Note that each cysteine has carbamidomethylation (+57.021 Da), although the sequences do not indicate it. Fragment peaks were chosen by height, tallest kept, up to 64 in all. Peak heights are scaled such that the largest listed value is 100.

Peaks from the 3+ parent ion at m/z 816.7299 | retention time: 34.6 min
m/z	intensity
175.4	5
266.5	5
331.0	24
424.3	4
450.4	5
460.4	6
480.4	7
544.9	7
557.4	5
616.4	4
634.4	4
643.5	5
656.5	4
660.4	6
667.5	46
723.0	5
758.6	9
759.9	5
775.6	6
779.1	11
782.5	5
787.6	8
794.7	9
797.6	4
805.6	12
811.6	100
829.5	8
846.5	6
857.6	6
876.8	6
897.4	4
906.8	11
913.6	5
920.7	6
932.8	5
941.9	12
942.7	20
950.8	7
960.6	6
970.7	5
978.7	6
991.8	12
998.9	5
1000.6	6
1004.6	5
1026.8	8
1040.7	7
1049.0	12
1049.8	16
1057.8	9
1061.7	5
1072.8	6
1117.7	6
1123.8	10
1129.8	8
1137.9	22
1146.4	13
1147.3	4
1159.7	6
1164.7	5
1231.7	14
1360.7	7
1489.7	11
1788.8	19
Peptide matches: {"NGYDVAVREINEELADEARER": "99%"}
Modified residues: none | Calculated monoisotopic mass: 2447.1677 Da | Matched intensity: 43%
Labelled peaks: 331.0 -> y5^2; 450.4 -> b4; 460.4 -> y3; 480.4 -> y8^2; 544.9 -> y9^2; 616.4 -> b11^2; 643.5 -> y5-17; 660.4 -> y5; 667.5 -> y17^3; 723.0 -> y12^2; 759.9 -> y19^3; 775.6 -> y6; 779.1 -> y20^3 or y13-17^2; 787.6 -> y13^2; 829.5 -> y7-17; 846.5 -> y7; 941.9 -> y16-18^2 or y16-17^2; 1004.6 -> b9; 1049.0 -> y18-18^2 or y18-17^2; 1057.8 -> y18^2; 1117.7 -> b10; 1137.9 -> b20^2; 1231.7 -> b11; 1360.7 -> b12; 1489.7 -> b13; 1788.8 -> b16

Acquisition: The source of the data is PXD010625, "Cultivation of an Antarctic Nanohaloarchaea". Recorded for this sample: run type: fraction series; organism: Candidatus Nanohaloarchaeum antarcticus with Halorubrum lacusprofundi (enrichment co-culture); material: cells (whole cell protein extract); extract: SDS-PAGE gel slice, in-gel trypsin digest; fraction: gel slice below 52 kDa. Peptides were produced with trypsin as the protease. Acquisition instrument: Orbitrap Fusion Lumos. Fragment m/z values are accurate only to about 0.5.